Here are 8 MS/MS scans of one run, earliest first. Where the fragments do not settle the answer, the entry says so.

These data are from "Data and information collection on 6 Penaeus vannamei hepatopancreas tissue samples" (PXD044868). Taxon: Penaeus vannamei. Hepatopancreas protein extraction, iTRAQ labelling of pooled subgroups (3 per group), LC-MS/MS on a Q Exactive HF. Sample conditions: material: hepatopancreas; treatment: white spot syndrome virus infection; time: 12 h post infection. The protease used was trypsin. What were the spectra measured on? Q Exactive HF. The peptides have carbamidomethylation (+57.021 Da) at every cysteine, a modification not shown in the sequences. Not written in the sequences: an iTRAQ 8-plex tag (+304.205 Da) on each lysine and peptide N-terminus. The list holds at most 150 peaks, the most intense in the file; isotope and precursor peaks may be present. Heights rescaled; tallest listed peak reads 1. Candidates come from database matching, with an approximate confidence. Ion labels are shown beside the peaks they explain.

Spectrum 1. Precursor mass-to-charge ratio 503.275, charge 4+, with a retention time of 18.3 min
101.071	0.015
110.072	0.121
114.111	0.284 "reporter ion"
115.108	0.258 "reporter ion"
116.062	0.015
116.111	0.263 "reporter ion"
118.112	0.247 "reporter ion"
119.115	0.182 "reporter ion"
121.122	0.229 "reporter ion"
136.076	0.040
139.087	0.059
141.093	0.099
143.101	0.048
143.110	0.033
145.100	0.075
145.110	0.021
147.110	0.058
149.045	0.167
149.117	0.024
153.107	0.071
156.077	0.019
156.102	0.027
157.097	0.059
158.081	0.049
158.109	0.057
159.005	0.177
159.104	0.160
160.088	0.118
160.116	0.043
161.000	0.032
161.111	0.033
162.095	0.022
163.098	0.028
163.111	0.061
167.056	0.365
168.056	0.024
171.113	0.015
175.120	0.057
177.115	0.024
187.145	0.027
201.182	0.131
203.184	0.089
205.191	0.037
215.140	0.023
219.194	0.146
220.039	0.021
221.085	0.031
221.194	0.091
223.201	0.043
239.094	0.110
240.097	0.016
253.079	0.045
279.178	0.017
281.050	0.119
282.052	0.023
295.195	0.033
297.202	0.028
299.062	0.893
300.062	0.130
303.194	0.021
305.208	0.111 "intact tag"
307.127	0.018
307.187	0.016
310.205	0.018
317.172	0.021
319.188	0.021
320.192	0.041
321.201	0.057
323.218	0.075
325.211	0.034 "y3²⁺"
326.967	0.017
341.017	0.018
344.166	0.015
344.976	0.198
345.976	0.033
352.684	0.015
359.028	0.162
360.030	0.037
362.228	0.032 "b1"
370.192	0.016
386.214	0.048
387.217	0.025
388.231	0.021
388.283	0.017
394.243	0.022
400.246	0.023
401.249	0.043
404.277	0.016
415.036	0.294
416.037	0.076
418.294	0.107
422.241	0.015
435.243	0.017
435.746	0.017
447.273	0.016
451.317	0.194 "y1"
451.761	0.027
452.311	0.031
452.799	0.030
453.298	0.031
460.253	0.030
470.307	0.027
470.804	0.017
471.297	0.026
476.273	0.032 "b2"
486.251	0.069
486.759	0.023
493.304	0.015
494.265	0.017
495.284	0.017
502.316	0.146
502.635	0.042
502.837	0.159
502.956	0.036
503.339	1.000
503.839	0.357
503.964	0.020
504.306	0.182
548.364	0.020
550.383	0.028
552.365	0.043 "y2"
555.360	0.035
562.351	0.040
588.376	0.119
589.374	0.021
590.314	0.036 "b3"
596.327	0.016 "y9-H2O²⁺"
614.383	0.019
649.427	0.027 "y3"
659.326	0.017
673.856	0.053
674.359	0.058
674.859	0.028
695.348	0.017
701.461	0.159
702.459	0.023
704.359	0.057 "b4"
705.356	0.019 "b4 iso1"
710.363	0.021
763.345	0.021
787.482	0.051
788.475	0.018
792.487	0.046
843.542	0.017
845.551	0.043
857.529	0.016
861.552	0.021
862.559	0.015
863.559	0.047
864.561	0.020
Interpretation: GNNNPPTSTSSPTK
P(correct): 0.90
Runners-up: none

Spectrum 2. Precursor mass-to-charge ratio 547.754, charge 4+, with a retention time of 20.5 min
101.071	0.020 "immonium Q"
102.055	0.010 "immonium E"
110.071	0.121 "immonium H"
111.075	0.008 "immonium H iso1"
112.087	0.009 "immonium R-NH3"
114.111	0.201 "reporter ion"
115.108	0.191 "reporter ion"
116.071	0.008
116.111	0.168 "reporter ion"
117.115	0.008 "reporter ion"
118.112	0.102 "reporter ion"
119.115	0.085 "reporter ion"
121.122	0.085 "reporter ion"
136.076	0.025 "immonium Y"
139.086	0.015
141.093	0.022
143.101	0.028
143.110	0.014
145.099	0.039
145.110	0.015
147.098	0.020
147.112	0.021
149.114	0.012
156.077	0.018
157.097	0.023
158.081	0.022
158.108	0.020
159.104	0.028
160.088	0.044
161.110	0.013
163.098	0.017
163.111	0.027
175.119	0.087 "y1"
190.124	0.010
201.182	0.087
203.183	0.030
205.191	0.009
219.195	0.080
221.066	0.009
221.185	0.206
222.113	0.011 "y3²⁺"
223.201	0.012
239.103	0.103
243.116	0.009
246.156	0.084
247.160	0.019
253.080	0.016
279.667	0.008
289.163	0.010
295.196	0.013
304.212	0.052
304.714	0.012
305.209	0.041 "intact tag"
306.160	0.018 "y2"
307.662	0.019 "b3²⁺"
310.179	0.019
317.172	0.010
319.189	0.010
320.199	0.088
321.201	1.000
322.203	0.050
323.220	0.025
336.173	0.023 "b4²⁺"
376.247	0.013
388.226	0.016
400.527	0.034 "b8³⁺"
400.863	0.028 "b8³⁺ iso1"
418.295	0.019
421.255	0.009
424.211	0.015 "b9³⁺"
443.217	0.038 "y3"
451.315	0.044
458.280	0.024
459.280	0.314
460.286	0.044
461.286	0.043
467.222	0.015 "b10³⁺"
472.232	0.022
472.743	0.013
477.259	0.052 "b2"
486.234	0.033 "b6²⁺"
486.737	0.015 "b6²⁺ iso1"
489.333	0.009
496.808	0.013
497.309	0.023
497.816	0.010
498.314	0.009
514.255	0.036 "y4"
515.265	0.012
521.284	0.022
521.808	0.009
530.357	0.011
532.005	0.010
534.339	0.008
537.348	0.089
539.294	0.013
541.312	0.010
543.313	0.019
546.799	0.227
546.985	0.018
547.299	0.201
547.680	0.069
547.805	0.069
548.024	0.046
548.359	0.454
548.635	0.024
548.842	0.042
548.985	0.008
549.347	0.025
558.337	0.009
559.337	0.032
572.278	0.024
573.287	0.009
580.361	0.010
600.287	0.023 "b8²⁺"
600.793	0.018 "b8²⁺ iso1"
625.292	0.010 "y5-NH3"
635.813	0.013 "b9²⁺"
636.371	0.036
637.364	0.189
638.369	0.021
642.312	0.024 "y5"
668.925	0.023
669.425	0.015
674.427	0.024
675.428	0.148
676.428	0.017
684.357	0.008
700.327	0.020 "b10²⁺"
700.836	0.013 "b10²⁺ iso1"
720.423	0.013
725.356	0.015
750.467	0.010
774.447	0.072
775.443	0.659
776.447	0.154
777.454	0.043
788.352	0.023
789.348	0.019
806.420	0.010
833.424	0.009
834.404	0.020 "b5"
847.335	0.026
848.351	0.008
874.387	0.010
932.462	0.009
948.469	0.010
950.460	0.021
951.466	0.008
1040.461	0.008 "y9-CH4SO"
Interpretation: GDHGYHLDAEM[+15.9949]QAHMR
P(correct): 0.90
Runners-up: none

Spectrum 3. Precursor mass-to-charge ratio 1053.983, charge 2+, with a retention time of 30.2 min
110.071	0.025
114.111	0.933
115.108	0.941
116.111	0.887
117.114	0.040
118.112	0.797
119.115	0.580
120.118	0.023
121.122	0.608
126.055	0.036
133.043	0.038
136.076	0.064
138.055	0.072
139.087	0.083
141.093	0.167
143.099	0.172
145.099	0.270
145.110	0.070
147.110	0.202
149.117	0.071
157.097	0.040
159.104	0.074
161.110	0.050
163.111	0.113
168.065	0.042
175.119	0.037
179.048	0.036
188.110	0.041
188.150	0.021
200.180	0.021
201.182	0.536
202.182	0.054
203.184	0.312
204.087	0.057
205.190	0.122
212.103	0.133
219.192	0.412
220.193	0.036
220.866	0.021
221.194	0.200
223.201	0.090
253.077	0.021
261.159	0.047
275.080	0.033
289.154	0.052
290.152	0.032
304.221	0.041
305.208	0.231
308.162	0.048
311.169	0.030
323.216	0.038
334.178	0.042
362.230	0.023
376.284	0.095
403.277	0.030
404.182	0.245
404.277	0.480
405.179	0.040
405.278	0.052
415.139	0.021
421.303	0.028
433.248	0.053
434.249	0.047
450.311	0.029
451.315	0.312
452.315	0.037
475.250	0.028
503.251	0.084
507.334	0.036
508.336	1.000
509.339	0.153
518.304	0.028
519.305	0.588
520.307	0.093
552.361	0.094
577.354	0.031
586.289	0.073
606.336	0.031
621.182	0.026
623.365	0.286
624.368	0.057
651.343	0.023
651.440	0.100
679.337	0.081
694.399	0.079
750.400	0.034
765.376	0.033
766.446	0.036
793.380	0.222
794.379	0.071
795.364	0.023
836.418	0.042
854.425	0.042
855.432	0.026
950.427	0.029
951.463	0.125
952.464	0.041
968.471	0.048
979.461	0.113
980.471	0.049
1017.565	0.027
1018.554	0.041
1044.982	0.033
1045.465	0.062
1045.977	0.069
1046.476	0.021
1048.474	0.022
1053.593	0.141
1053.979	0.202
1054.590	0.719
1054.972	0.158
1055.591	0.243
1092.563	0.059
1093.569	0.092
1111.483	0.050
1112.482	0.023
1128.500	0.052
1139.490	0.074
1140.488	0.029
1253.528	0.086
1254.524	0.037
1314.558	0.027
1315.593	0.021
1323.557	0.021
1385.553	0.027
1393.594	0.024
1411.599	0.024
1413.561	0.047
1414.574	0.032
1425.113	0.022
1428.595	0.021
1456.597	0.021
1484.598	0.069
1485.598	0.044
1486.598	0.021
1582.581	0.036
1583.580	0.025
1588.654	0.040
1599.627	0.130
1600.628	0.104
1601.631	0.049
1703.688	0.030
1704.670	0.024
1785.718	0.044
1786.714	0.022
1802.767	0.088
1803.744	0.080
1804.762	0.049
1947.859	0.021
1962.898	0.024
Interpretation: unknown

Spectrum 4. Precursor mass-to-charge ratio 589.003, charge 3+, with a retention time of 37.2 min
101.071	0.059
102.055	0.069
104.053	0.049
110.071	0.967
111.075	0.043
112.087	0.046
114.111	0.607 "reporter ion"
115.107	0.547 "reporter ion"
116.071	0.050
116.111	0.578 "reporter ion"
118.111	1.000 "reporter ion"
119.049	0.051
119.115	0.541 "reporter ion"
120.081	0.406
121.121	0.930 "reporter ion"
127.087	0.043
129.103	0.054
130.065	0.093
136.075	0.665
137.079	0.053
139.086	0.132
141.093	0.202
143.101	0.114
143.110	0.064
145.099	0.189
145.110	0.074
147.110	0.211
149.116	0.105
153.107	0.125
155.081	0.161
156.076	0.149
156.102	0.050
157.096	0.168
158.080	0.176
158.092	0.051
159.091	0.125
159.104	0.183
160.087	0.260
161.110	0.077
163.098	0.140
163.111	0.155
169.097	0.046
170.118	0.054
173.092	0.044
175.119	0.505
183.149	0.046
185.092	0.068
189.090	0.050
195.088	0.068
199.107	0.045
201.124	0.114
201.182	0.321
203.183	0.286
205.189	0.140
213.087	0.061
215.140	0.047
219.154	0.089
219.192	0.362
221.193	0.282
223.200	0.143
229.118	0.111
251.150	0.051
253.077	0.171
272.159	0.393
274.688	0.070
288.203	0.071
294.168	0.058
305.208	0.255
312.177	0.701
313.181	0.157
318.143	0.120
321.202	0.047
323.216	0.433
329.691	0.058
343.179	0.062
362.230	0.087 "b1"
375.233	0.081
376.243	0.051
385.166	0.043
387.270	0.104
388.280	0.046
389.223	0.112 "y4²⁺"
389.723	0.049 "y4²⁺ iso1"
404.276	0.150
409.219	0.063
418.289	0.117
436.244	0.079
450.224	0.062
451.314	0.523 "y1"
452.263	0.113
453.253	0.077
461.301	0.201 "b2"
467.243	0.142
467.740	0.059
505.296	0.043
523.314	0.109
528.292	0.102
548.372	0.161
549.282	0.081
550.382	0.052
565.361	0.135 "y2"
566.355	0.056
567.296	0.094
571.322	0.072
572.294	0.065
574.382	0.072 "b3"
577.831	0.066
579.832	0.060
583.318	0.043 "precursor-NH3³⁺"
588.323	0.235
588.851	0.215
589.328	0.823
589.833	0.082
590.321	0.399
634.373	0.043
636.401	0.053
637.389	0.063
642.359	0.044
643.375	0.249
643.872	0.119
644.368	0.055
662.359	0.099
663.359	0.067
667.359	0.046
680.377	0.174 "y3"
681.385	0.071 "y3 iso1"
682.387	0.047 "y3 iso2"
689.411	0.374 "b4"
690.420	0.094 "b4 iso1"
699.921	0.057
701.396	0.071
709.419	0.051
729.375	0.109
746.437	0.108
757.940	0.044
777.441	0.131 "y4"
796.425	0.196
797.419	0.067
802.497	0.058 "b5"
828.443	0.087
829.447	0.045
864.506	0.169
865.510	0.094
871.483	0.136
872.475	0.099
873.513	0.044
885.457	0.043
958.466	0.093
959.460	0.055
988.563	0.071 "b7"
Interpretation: GVIDIADPDNK
P(correct): 0.90
Runners-up: none

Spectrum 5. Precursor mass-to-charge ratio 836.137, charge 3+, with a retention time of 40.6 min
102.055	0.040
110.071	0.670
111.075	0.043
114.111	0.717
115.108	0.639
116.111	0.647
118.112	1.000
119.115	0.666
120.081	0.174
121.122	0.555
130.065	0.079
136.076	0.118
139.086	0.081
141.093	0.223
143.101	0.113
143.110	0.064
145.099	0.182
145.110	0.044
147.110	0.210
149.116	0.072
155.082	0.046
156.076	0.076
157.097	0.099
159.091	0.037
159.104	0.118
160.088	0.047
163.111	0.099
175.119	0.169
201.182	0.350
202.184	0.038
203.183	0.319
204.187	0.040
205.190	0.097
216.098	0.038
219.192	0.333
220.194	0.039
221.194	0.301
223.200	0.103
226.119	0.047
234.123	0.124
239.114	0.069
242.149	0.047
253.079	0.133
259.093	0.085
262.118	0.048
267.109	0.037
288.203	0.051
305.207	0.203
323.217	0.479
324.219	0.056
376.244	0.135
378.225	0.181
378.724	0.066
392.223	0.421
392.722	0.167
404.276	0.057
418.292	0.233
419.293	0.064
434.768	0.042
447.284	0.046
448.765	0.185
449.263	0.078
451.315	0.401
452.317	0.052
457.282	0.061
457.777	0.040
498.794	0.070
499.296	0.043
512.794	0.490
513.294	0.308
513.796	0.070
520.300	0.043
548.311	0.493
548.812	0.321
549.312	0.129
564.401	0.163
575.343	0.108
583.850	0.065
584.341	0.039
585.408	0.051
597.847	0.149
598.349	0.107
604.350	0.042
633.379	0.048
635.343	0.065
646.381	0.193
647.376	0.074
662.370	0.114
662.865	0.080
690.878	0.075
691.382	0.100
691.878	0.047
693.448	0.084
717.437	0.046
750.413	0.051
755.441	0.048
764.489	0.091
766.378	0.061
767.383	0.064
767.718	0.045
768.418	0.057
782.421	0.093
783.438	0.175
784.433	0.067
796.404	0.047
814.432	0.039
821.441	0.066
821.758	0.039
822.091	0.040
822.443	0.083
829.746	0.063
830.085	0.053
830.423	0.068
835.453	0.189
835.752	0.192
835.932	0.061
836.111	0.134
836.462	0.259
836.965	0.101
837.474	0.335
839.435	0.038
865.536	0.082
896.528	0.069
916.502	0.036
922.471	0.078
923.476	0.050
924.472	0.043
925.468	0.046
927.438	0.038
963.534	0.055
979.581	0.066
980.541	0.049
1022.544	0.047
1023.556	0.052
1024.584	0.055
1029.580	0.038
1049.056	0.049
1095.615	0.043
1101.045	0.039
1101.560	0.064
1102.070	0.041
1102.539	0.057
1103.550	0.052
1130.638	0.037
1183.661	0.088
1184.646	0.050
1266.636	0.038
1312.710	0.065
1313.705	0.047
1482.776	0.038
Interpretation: not identified

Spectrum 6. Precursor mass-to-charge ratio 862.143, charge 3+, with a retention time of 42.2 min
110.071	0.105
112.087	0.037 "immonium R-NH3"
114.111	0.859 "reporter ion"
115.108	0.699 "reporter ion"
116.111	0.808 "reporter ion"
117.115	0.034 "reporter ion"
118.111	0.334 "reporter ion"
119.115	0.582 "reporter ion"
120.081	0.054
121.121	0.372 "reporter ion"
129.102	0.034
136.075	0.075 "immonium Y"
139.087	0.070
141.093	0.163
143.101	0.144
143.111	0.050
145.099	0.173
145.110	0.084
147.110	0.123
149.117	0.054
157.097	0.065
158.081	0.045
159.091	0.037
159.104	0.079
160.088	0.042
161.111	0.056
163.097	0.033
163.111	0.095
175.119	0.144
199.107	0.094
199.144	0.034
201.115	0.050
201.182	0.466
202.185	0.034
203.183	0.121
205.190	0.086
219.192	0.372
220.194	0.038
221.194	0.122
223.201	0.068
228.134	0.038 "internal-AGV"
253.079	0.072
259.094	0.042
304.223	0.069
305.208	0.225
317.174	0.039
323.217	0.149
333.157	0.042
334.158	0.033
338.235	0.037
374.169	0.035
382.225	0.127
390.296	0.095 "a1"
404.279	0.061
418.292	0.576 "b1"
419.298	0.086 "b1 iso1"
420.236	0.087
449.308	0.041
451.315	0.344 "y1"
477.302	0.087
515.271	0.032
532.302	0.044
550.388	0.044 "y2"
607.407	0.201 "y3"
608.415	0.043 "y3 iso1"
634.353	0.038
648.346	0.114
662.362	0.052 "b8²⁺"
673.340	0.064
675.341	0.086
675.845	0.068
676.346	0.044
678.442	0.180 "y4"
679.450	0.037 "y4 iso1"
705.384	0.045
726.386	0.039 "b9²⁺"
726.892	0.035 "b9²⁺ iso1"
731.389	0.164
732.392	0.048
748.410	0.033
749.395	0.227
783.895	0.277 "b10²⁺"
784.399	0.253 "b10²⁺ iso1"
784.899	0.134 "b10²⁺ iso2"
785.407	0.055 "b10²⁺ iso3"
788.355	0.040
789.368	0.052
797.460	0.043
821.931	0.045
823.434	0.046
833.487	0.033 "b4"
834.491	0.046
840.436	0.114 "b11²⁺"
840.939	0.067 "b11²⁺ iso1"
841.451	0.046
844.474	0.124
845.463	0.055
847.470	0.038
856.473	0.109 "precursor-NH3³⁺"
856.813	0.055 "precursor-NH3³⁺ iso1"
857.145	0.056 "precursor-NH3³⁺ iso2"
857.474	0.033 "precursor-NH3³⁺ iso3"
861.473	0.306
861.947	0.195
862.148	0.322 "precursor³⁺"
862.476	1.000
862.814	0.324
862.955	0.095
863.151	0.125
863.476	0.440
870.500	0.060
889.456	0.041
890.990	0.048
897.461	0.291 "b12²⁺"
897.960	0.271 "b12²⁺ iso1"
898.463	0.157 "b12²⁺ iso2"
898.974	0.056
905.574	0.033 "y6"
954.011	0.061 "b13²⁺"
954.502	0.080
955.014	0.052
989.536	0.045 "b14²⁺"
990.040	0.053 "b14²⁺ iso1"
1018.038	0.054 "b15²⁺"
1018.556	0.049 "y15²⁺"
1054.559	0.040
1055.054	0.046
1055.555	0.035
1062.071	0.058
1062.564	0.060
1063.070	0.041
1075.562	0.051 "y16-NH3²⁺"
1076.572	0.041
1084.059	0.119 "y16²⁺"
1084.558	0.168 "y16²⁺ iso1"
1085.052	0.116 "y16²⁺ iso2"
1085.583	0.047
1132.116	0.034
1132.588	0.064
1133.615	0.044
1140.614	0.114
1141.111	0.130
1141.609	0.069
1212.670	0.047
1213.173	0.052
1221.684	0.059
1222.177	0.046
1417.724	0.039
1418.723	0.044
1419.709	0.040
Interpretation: LMQRPYTEQDLNLAGVK
P(correct): 0.90
Runners-up: none

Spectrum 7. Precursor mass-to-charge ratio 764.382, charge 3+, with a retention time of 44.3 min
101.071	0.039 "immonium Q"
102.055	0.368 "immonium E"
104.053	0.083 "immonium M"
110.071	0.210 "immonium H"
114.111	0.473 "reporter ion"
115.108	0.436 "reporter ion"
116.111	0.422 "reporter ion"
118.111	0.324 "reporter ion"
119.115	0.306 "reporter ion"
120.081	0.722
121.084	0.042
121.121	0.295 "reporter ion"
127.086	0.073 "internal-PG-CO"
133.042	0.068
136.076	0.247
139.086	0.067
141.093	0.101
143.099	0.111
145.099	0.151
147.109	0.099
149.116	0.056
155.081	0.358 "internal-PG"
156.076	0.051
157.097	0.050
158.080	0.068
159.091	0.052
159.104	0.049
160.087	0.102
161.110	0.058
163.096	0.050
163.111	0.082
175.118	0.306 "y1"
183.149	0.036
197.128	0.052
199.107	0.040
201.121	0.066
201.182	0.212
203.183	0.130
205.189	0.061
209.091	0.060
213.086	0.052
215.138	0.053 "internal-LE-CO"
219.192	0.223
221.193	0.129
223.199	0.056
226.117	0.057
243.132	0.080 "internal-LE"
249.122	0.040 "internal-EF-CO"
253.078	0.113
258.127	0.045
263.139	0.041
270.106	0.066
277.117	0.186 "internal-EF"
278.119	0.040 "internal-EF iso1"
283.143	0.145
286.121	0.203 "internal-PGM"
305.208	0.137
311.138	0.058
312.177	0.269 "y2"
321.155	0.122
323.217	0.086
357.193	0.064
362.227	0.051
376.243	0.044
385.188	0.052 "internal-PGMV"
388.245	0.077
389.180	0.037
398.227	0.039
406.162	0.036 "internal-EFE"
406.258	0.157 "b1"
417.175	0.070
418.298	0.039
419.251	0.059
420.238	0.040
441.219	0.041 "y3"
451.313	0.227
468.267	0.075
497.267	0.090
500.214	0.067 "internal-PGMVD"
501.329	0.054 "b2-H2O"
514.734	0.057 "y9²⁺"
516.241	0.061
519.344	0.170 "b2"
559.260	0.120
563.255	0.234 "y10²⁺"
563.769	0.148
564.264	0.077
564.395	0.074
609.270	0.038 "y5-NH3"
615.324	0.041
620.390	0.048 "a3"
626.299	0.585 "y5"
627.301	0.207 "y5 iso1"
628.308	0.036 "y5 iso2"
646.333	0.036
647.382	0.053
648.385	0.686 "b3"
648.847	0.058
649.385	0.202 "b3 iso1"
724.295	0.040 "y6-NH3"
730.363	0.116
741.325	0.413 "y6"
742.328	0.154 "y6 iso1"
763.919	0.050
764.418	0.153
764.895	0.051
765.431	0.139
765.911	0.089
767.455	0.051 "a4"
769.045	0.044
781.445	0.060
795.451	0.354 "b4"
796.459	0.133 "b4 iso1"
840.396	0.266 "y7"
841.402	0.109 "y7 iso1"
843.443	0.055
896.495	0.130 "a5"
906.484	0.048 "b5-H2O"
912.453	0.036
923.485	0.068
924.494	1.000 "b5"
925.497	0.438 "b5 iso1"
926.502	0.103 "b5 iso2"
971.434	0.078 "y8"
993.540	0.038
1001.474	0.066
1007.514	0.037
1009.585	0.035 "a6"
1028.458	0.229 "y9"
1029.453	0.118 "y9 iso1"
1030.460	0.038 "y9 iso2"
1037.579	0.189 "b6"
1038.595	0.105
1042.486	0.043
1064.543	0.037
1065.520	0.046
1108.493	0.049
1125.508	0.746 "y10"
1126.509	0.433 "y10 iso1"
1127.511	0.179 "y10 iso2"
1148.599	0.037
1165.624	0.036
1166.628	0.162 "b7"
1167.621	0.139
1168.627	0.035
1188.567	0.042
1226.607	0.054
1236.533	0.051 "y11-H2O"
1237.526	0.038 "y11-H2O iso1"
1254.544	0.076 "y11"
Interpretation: TLEFEIEPGMVDGQEHR
P(correct): 0.99
Runners-up: none

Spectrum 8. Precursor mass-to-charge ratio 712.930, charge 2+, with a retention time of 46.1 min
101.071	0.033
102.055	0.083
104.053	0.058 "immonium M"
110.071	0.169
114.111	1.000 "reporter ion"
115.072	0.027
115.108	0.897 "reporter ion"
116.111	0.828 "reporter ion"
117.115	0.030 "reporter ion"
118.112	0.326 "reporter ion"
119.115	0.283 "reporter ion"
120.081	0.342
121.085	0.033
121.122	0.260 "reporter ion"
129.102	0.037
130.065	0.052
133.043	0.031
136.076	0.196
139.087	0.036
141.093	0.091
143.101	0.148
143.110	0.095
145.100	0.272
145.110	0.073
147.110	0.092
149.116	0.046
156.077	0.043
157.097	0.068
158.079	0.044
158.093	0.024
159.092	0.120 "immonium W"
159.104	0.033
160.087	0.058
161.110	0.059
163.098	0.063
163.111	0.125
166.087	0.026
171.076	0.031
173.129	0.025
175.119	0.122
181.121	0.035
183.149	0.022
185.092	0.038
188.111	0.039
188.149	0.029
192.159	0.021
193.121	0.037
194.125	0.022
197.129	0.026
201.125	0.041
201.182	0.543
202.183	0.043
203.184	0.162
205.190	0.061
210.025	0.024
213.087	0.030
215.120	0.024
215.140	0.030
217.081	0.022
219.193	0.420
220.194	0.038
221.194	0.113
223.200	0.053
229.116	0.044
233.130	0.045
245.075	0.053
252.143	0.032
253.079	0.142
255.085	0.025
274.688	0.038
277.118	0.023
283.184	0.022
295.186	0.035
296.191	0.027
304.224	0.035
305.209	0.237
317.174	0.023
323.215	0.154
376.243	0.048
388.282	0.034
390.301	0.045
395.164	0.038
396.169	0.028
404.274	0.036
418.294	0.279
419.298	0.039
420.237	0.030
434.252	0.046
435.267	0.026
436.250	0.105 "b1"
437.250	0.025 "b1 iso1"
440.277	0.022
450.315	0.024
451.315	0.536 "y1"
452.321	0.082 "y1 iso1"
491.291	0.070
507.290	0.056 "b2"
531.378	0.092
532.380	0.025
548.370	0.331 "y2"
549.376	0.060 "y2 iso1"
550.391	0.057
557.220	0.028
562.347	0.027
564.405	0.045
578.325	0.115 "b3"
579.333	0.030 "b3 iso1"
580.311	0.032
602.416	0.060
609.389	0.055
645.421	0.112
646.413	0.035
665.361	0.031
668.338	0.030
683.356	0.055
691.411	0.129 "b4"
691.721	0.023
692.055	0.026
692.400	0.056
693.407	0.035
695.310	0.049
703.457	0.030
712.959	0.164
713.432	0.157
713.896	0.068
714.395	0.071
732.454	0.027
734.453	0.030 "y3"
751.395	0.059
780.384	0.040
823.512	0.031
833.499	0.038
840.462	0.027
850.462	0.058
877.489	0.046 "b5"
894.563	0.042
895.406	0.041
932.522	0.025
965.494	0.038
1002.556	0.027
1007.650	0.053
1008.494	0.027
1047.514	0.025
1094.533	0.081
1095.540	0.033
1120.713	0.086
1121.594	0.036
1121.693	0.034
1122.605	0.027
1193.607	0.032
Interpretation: MAALWPK
P(correct): 0.65
Runners-up: none
Likely also present: EM[+15.9949]GLVDEVLTSPPK (3+, m/z 713.73): y3 at 645.421 | y4 at 732.454 | b4 at 751.395 | y5 at 833.499 | b5 at 850.462 | b6 at 965.494 | b7 at 1094.533 | b8 at 1193.607